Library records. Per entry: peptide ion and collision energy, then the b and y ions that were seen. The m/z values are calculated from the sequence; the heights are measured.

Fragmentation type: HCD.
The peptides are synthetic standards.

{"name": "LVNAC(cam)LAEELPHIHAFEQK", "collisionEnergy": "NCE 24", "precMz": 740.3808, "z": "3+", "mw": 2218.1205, "m_z": [147.113, 213.160, 275.171, 327.203, 398.240, 404.214, 505.264, 551.282, 553.791, 558.270, 610.333, 622.320, 671.354, 674.340, 674.854, 730.882, 739.375, 742.392, 759.378, 774.894, 831.436, 871.434, 872.462, 911.451, 946.970, 972.985, 1000.477, 1003.991, 1053.526, 1106.574, 1113.561, 1219.658, 1477.743, 1548.781], "relInt": [2, 28, 3, 15, 10, 1, 1, 2, 11, 4, 7, 2, 3, 1, 4, 2, 14, 1, 5, 39, 24, 1, 2, 42, 29, 1, 2, 100, 6, 12, 1, 1, 1, 1], "annotation": ["y1", "b2", "y2", "b3", "b4", "y3", "y8 2+", "y4", "y9 2+", "b5", "y10 2+", "y5", "b6", "b12 2+", "y11 2+", "b13 2+", "y12 2+", "b7", "y6", "y13 2+", "y14 2+", "b8", "y7", "y15 2+", "y16 2+", "b17 2+", "b9", "y17 2+", "y18 2+", "y9", "b10", "y10", "y12", "y13"]}

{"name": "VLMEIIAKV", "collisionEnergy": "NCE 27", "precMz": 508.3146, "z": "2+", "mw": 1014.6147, "m_z": [118.086, 213.160, 246.181, 317.218, 344.200, 402.238, 430.302, 449.775, 458.780, 473.243, 543.386, 586.327, 672.429, 699.411, 770.448, 803.470, 898.543, 916.554], "relInt": [3, 46, 9, 9, 3, 11, 11, 3, 4, 6, 13, 6, 25, 3, 4, 100, 1, 18], "annotation": ["y1", "b2", "y2", "y3", "b3", "y7 2+", "y4", "b8 2+", "y8 2+", "b4", "y5", "b5", "y6", "b6", "b7", "y7", "b8", "y8"]}

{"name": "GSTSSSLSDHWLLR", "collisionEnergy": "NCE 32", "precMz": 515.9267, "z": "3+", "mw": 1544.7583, "m_z": [145.061, 175.119, 288.203, 362.716, 401.287, 420.230, 463.746, 520.288, 563.804, 587.366, 607.320, 650.836, 701.360, 724.425, 744.876, 839.452, 926.484, 1039.568, 1126.600, 1213.632], "relInt": [17, 27, 15, 24, 30, 9, 38, 37, 55, 47, 100, 87, 31, 27, 2, 16, 44, 10, 7, 3], "annotation": ["b2", "y1", "y2", "y5 2+", "y3", "y6 2+", "y7 2+", "y8 2+", "y9 2+", "y4", "y10 2+", "y11 2+", "y12 2+", "y5", "y13 2+", "y6", "y7", "y8", "y9", "y10"]}

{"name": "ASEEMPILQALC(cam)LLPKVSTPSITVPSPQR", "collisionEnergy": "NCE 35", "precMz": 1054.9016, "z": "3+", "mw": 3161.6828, "m_z": [159.076, 175.119, 288.119, 400.230, 417.162, 541.304, 548.202, 584.315, 645.255, 683.383, 748.925, 784.431, 797.452, 897.515, 910.536, 984.547, 990.551, 1070.519, 1081.600, 1082.612, 1146.641, 1182.648, 1203.183, 1259.725, 1269.680, 1308.251, 1368.748, 1373.771, 1593.896, 1706.980, 1980.095], "relInt": [20, 18, 28, 7, 69, 3, 14, 70, 4, 16, 4, 22, 29, 6, 14, 7, 3, 4, 48, 48, 11, 13, 9, 4, 35, 27, 18, 4, 100, 13, 5], "annotation": ["b2", "y1", "b3", "y3", "b4", "y10 2+", "b5", "y5", "b6", "y6", "y14 2+", "y7", "y15 2+", "y8", "y17 2+", "y9", "y18 2+", "b10", "y10", "y20 2+", "y21 2+", "y11", "y22 2+", "y23 2+", "y12", "y24 2+", "y13", "y25 2+", "y15", "y16", "y18"]}

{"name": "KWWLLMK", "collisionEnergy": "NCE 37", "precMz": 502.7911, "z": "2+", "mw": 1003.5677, "m_z": [147.113, 278.153, 315.182, 391.237, 501.261, 504.321, 614.345, 690.401, 727.429, 858.469, 876.480], "relInt": [97, 100, 11, 74, 8, 47, 32, 58, 18, 2, 36], "annotation": ["y1", "y2", "b2", "y3", "b3", "y4", "b4", "y5", "b5", "b6", "y6"]}

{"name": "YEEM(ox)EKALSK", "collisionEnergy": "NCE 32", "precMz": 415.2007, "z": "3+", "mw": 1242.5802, "m_z": [147.113, 209.637, 234.145, 273.684, 293.113, 338.205, 347.229, 411.723, 418.266, 422.156, 476.244, 540.766, 546.361, 675.404, 822.439, 826.329, 897.366, 951.482], "relInt": [59, 1, 100, 4, 22, 3, 31, 34, 56, 4, 26, 26, 29, 27, 10, 1, 2, 1], "annotation": ["y1", "y4 2+", "y2", "y5 2+", "b2", "y6 2+", "y3", "y7 2+", "y4", "b3", "y8 2+", "y9 2+", "y5", "y6", "y7", "b6", "b7", "y8"]}

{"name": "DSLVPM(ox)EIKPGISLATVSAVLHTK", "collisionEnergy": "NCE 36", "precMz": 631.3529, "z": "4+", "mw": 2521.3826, "m_z": [147.113, 203.066, 248.160, 316.150, 378.224, 385.219, 415.219, 427.758, 478.282, 498.303, 513.801, 597.372, 668.409, 692.363, 703.398, 736.420, 747.438, 755.441, 854.509, 932.549, 955.557, 1006.066, 1026.594], "relInt": [72, 48, 25, 83, 6, 37, 23, 19, 10, 27, 6, 20, 31, 94, 100, 14, 10, 83, 28, 8, 29, 6, 20], "annotation": ["y1", "b2", "y2", "b3", "y7 2+", "y3", "b4", "y8 2+", "y9 2+", "y4", "y10 2+", "y5", "y6", "b13 2+", "y20 3+", "y21 3+", "y15 2+", "y7", "y8", "y18 2+", "y9", "y19 2+", "y10"]}

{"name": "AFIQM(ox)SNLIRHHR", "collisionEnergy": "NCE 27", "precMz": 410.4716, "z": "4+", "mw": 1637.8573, "m_z": [175.119, 219.113, 225.122, 303.173, 312.178, 332.197, 359.715, 393.877, 416.257, 436.563, 449.237, 473.278, 474.258, 516.794, 523.281, 590.312, 654.341, 710.883], "relInt": [35, 36, 9, 9, 3, 8, 24, 8, 30, 19, 8, 29, 17, 67, 4, 84, 100, 4], "annotation": ["y1", "b2", "y3 2+", "y4 2+", "y2", "b3", "y5 2+", "y9 3+", "y6 2+", "y10 3+", "y3", "y7 2+", "y11 3+", "y8 2+", "y12 3+", "y9 2+", "y10 2+", "y11 2+"]}

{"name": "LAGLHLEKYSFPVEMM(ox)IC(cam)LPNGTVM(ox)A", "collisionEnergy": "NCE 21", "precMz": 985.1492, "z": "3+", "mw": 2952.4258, "m_z": [237.090, 336.159, 437.206, 494.228, 608.271, 630.343, 705.324, 728.403, 734.420, 792.925, 818.408, 858.445, 931.963, 978.438, 988.505, 1068.520, 1091.522, 1125.062, 1230.610, 1259.678, 1309.644, 1356.649, 1359.179], "relInt": [100, 21, 3, 4, 2, 8, 46, 8, 5, 6, 8, 7, 6, 8, 12, 4, 3, 26, 3, 12, 3, 3, 6], "annotation": ["y2", "y3", "y4", "y5", "y6", "b11 2+", "y7", "b13 2+", "b7", "b14 2+", "y8", "b15 2+", "b16 2+", "y9", "b17 2+", "b18 2+", "y10", "b19 2+", "b21 2+", "b11", "b23 2+", "y23 2+", "b24 2+"]}

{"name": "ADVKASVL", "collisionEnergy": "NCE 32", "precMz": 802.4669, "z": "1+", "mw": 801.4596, "m_z": [187.071, 231.170, 286.140, 414.235, 485.272, 517.334, 572.304, 616.403, 671.372], "relInt": [8, 3, 27, 40, 100, 39, 64, 35, 37], "annotation": ["b2", "y2", "b3", "b4", "b5", "y5", "b6", "y6", "b7"]}

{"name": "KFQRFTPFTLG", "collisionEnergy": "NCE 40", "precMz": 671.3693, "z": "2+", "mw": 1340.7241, "m_z": [189.123, 276.171, 404.229, 404.727, 453.253, 526.787, 560.330, 707.399, 808.446, 1052.568, 1066.568, 1153.615, 1213.636], "relInt": [100, 10, 11, 31, 41, 26, 37, 16, 74, 40, 17, 13, 25], "annotation": ["y2", "b2", "b3", "b6 2+", "b7 2+", "b8 2+", "b4", "b5", "b6", "b8", "y9", "b9", "y10"]}